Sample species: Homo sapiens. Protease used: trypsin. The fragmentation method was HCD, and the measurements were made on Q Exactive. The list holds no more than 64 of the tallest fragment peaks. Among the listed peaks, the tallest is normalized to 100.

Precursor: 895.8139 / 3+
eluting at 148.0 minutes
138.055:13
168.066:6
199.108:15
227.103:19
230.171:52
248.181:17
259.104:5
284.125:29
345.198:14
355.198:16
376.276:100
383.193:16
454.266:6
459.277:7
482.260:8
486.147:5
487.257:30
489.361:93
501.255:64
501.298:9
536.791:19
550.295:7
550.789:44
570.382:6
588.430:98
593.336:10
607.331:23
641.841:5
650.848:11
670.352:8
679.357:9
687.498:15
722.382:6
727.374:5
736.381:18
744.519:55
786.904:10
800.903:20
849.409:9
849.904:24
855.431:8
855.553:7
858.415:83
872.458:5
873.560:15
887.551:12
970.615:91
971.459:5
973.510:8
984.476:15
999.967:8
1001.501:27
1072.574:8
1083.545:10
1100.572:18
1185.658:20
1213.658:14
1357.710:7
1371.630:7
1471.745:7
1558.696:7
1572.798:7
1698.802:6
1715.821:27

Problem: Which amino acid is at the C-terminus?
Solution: Lysine, written K.

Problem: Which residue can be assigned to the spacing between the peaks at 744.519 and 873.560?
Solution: That is a gap of 129.041, so it matches glutamate (E) (residue mass 129.043).

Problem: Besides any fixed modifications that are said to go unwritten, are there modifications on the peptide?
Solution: Yes, it has a TMT 6/10/11-plex tag on the N-terminus and a TMT 6/10/11-plex tag on K20.

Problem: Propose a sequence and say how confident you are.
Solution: [+229.1629]-DRWGQEVISGNEDPEGVVLK[+229.1629]
Confidence in the match: 99%

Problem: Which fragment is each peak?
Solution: 376.276 = y1, 489.361 = y2, 588.430 = y3, 687.498 = y4, 744.519 = y5, 873.560 = y6, 970.615 = y7, 345.198 = b1, 501.298 = b2, 872.458 = b5, 1001.501 = b6, 501.255 = b6^2, 1100.572 = b7, 550.789 = b7^2, 1213.658 = b8, 607.331 = b8^2, 650.848 = b9^2, 1357.710 = b10, 679.357 = b10^2, 1471.745 = b11, 736.381 = b11^2, 800.903 = b12^2, 1715.821 = b13, 858.415 = b13^2, 971.459 = b15^2, 999.967 = b16^2, 855.553 = y6-H2O, 670.352 = b3-NH3, 727.374 = b4-NH3, 855.431 = b5-NH3, 984.476 = b6-NH3, 1083.545 = b7-NH3, 641.841 = b9-H2O^2, 1698.802 = b13-NH3, 849.409 = b13-H2O^2, 849.904 = b13-NH3^2, 973.510 = a6, 1072.574 = a7, 1185.658 = a8, 199.108 = int. PE-CO, 227.103 = int. PE, 259.104 = int. SGN, 284.125 = int. PEG, 383.193 = int. PEGV, 482.260 = int. PEGVV, 230.171 = cleaved tag

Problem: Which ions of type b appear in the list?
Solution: b1, b2, b5, b6, b7, b8, b9, b10, b11, b12, b13, b15 and b16.

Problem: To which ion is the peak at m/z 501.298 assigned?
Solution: That peak, m/z 501.298, is b2: the first 2 residues (DR), charge 1+.